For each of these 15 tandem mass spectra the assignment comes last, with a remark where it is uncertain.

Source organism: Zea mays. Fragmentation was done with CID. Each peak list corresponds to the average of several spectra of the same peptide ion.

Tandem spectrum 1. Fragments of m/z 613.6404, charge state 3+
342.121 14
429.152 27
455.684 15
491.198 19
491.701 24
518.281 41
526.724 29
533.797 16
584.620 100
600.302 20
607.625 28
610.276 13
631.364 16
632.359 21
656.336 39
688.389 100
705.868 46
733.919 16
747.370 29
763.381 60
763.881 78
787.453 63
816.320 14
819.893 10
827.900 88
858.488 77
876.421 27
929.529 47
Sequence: SPEDVGGMHAAVGILTER, probability 0.99
Protein match: Pyruvate, phosphate dikinase 1, chloroplastic (PPDK1, P11155)
Labelled peaks: 584.620 = y17+++; 688.389 = y6+; 827.900 = y16++; 763.881 = y15++ M+1; 858.488 = y8+; 787.453 = y7+; 763.381 = y15++; 929.529 = y9+; 705.868 = y14++; 518.281 = y4+; 656.336 = y13++; 526.724 = b11++; 607.625 = p-H2O+++; 429.152 = b4+; 876.421 = y17++; 491.198 = b10++; 533.797 = y10++; 631.364 = y5+; 455.684 = b9++; 342.121 = internal-PED

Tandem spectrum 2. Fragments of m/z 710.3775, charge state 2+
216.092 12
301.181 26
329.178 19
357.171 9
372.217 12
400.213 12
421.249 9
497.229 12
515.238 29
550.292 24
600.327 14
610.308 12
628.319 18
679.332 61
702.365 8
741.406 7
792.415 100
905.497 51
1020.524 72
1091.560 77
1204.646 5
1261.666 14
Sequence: SAGLADIIEEVFR, probability 0.99
Labelled peaks: 792.415 = y6+; 1091.560 = y9+; 1020.524 = y8+; 679.332 = y5+; 905.497 = y7+; 515.238 = b6+; 301.181 = a4+; 550.292 = y4+; 329.178 = b4+; 628.319 = b7+; 600.327 = a7+; 1261.666 = y11+; 497.229 = b6-H2O+; 216.092 = b3+; 400.213 = b5+; 610.308 = b7-H2O+; 372.217 = a5+; 421.249 = y3+; 357.171 = internal-GLAD; 741.406 = b8+; 1204.646 = y10+

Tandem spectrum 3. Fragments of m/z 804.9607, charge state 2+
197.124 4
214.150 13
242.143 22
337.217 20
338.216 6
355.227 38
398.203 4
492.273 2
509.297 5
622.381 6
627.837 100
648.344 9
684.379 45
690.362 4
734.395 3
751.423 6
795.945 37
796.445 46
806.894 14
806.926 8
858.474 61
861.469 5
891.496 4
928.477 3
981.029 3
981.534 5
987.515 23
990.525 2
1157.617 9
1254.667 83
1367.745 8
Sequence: QILPGLEPLLSC[Carbamidomethyl]LR, probability 0.99
Labelled peaks: 627.837 = y11++; 1254.667 = y11+; 858.474 = y7+; 796.445 = p-H2O++ M+1; 684.379 = y12++; 355.227 = b3+; 795.945 = p-H2O++; 987.515 = y8+; 242.143 = b2+; 337.217 = b3-H2O+; 214.150 = a2+; 1157.617 = y10+; 648.344 = y5+; 1367.745 = y12+; 622.381 = b6+; 751.423 = b7+; 338.216 = b3-H2O+ M+1; 509.297 = b5+; 734.395 = b7-NH3+; 492.273 = b5-NH3+

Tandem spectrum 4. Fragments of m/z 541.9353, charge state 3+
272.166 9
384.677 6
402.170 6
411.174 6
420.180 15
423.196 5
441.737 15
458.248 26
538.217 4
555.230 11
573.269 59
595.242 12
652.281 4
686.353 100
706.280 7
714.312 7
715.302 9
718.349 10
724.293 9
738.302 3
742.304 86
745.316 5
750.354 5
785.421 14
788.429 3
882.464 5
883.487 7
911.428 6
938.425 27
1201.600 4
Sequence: STPHN[Deamidated]GFPVLDWPR, probability 0.99
Labelled peaks: 686.353 = y5+; 742.304 = b7+; 573.269 = y4+; 938.425 = b9+; 458.248 = y3+; 441.737 = y7++; 420.180 = b8++; 785.421 = y6+; 595.242 = b6+; 718.349 = y12++; 272.166 = y2+; 724.293 = b7-H2O+; 714.312 = a7+; 411.174 = b8-H2O++; 423.196 = b4+; 882.464 = y7+; 538.217 = b5+; 1201.600 = y10+

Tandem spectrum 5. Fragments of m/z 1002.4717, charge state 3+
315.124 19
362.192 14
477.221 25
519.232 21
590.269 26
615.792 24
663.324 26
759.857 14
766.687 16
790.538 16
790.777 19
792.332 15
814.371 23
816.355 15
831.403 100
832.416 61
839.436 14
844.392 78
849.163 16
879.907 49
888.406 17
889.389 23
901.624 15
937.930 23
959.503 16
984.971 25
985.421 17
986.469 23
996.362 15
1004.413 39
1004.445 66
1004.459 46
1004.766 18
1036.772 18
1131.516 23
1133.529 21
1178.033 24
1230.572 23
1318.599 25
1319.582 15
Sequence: SSASVSASGSSEPLAPTQMVN[Deamidated]GQPASVDSQK, probability 0.90
Labelled peaks: 831.403 = y8+; 844.392 = y16++; 832.416 = y8+ M+1; 879.907 = y17++; 663.324 = y6+; 590.269 = b7+; 477.221 = y4+; 1318.599 = b15+; 984.971 = y19++; 615.792 = y12++; 814.371 = y8-NH3+; 1230.572 = y12+; 1131.516 = y11+; 519.232 = b6+; 315.124 = b4-H2O+; 1319.582 = b15+ M+1; 362.192 = y3+

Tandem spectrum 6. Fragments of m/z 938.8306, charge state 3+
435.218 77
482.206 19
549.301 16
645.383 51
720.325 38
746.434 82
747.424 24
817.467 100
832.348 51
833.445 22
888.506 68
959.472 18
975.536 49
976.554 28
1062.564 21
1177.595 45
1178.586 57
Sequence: SYIALGSYQLVISEIDSSAATSLQAVK, probability 0.90
Labelled peaks: 817.467 = y8+; 746.434 = y7+; 435.218 = b4+; 888.506 = y9+; 1178.586 = b11-NH3+; 645.383 = y6+; 975.536 = y10+; 1177.595 = y12+; 976.554 = y10+ M+1; 1062.564 = y11+

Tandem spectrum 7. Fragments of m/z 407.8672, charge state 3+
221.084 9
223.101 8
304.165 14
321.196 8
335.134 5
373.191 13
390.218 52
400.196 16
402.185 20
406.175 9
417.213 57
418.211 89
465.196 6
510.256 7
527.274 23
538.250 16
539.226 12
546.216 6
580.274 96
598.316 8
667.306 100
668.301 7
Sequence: RFNHSYGNAR, probability 0.99
Labelled peaks: 667.306 = y6+; 580.274 = y5+; 418.211 = b3+; 417.213 = y4+; 390.218 = a3+; 402.185 = p-NH3+++; 538.250 = b4-NH3+; 400.196 = b3-H2O+; 304.165 = b2+; 221.084 = internal-YG; 668.301 = y6+ M+1; 335.134 = internal-YGN

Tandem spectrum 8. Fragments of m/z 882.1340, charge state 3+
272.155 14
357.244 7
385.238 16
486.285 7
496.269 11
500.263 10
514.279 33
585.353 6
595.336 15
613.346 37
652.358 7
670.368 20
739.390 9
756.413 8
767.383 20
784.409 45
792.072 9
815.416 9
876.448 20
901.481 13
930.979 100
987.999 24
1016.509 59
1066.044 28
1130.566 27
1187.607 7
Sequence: SIAIEVGNPPTAGAGTAHVPVIC[Carbamidomethyl]GLSR, probability 0.90
Labelled peaks: 930.979 = y19++; 1016.509 = y21++; 784.409 = b8+; 613.346 = b6+; 514.279 = b5+; 1066.044 = y22++; 1130.566 = y23++; 987.999 = y20++; 876.448 = p-NH3+++; 767.383 = b8-NH3+; 670.368 = b7+; 385.238 = b4+; 595.336 = b6-H2O+; 272.155 = b3+; 901.481 = y8+; 496.269 = b5-H2O+; 815.416 = y25+++; 756.413 = a8+; 486.285 = a5+; 652.358 = b7-H2O+; 357.244 = a4+; 585.353 = a6+

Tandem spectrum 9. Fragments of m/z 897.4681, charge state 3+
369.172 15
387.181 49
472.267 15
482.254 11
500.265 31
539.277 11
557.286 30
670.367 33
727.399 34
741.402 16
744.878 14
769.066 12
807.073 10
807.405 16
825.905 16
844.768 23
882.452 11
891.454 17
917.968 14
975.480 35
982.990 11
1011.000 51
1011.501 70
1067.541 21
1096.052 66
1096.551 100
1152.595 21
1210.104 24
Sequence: SALDLGLADAIYHHGGSATLPQIVDR, probability 0.90
Labelled peaks: 1096.551 = y21++ M+1; 1011.501 = y19++ M+1; 1096.052 = y21++; 1011.000 = y19++; 387.181 = b4+; 975.480 = y18++; 727.399 = y6+; 670.367 = b7+; 500.265 = b5+; 557.286 = b6+; 1210.104 = y23++; 844.768 = y24+++; 1152.595 = y22++; 1067.541 = y20++; 891.454 = p-H2O+++; 825.905 = y15++; 807.405 = y23+++ M+1; 741.402 = b8+; 369.172 = b4-H2O+; 472.267 = a5+; 917.968 = y17++; 539.277 = b6-H2O+; 882.452 = y16++; 482.254 = b5-H2O+; 807.073 = y23+++

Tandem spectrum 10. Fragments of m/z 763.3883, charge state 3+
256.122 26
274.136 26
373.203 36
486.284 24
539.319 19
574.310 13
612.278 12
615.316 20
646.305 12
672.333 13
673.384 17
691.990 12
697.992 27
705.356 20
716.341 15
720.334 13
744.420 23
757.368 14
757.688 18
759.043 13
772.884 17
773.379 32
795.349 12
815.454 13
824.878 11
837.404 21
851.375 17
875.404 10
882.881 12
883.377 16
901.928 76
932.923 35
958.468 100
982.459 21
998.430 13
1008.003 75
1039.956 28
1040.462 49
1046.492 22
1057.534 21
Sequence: SSVVIEEIEEDDKAAVAEVQK, probability 0.99
Labelled peaks: 958.468 = y17++; 901.928 = y16++; 1008.003 = y18++; 373.203 = b4+; 274.136 = b3+; 256.122 = b3-H2O+; 486.284 = b5+; 744.420 = y7+; 1057.534 = y19++; 837.404 = y15++; 705.356 = y19+++; 615.316 = b6+; 673.384 = y6+; 716.341 = y13++; 757.368 = p-H2O+++; 672.333 = y18+++; 574.310 = y5+; 815.454 = y8+

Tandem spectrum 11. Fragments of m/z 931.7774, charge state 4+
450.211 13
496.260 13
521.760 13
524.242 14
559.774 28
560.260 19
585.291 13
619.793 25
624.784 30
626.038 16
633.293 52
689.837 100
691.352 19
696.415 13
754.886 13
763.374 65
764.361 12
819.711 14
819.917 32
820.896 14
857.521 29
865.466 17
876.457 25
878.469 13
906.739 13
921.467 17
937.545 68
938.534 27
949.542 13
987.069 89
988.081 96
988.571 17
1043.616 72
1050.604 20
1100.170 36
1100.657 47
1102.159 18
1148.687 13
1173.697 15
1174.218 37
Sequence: QVATDKC[Carbamidomethyl]IMAFLFLIVC[Carbamidomethyl]GVIAIIVVKIVNPHNK, probability 0.90
Labelled peaks: 689.837 = b12++; 987.069 = y18++; 1043.616 = y19++; 937.545 = y17++; 763.374 = b13++; 633.293 = b11++; 1100.657 = y20++ M+1; 1174.218 = y21++ M+1; 1100.170 = y20++; 819.917 = b14++; 624.784 = b11-NH3++; 857.521 = y16++; 559.774 = b10++; 876.457 = b15++; 691.352 = y6-NH3+; 1173.697 = y21++; 524.242 = b9++; 949.542 = y8+; 450.211 = b8-NH3++

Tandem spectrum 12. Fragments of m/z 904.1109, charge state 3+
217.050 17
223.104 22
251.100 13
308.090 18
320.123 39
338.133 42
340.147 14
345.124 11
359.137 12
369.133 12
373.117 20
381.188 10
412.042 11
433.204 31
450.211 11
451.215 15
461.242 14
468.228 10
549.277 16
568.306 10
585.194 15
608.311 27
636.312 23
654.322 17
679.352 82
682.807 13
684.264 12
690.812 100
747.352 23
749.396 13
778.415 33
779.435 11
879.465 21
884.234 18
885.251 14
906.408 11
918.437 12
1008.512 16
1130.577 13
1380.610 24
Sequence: SYSLPPWSVSILPDC[Carbamidomethyl]ETVAFNTAR, probability 0.99
Labelled peaks: 690.812 = y12++; 679.352 = y6+; 338.133 = b3+; 320.123 = b3-H2O+; 778.415 = y7+; 433.204 = b4-H2O+; 608.311 = y5+; 1380.610 = y12+; 747.352 = y13++; 223.104 = a2+; 879.465 = y8+; 373.117 = internal-PDC[Carbamidomethyl]; 654.322 = internal-PPWSVS; 1008.512 = y9+; 451.215 = b4+; 461.242 = y4+; 251.100 = b2+; 1130.577 = y20++; 918.437 = b8+; 381.188 = internal-PPW; 468.228 = internal-PPWS

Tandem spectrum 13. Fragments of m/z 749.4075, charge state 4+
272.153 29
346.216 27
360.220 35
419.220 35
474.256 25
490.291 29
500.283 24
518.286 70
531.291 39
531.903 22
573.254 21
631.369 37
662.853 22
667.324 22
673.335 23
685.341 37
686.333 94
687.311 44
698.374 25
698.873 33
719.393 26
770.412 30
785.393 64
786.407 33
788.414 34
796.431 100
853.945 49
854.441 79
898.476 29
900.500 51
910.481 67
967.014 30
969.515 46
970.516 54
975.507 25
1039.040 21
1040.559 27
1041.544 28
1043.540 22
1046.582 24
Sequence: TAVFVLSSLQQ[Deamidated]IDPVAGQVAALVLC[Carbamidomethyl]HTR, probability 0.75; else TAVFVLSSLQ[Deamidated]QIDPVAGQVAALVLC[Carbamidomethyl]HTR, probability 0.25
The doubt is over which residue is modified.
Labelled peaks for the first candidate: 796.431 = y15++; 686.333 = y5+; 854.441 = y16++ M+1; 518.286 = b5+; 910.481 = y17++; 785.393 = y6+; 970.516 = y8+ M+1; 900.500 = b9-H2O+; 853.945 = y16++; 969.515 = y8+; 531.291 = y15+++; 631.369 = b6+; 419.220 = b4+; 360.220 = internal-FVL; 786.407 = y6+ M+1; 698.873 = y13++ M+1; 490.291 = a5+; 272.153 = b3+; 898.476 = y7+; 1040.559 = y9+; 698.374 = y13++; 500.283 = b5-H2O+; 1046.582 = b10+; 662.853 = y12++; 573.254 = y4+; 1039.040 = y19++

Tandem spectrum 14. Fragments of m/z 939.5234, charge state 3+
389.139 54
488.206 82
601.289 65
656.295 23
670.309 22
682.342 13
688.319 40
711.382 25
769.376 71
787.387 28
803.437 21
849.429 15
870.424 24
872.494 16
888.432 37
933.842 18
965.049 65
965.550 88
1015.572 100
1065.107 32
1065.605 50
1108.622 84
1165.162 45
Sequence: SDWVLSVTPLLAIRPPDGVSPAEVVAK, probability 0.90
Labelled peaks: 1015.572 = y20++; 965.550 = y19++ M+1; 1108.622 = y22++; 488.206 = b4+; 769.376 = b7-H2O+; 601.289 = b5+; 965.049 = y19++; 389.139 = b3+; 1065.605 = y21++ M+1; 1165.162 = y23++; 688.319 = b6+; 888.432 = b8+; 1065.107 = y21++; 787.387 = b7+; 711.382 = y14++; 870.424 = b8-H2O+; 670.309 = b6-H2O+; 803.437 = y16++; 933.842 = p-NH3+++

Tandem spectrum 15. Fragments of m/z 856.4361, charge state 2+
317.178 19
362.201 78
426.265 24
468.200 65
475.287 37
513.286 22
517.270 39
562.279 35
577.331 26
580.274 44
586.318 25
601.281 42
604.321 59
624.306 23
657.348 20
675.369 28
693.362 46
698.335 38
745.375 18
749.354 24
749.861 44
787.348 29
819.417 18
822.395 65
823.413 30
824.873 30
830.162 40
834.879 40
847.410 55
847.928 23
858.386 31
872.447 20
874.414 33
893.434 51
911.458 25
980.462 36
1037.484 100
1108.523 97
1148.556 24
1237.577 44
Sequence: TLFLEAGSAELGNAYR, probability 0.99
Labelled peaks: 1037.484 = y10+; 1108.523 = y11+; 362.201 = b3+; 822.395 = y7+; 604.321 = b5+; 847.410 = p-H2O++; 893.434 = y8+; 693.362 = y6+; 1237.577 = y12+; 580.274 = y5+; 475.287 = b4+; 980.462 = y9+; 675.369 = b6+; 586.318 = b5-H2O+; 749.354 = y14++; 847.928 = p-NH3++; 657.348 = b6-H2O+; 872.447 = b9-H2O+; 819.417 = b8+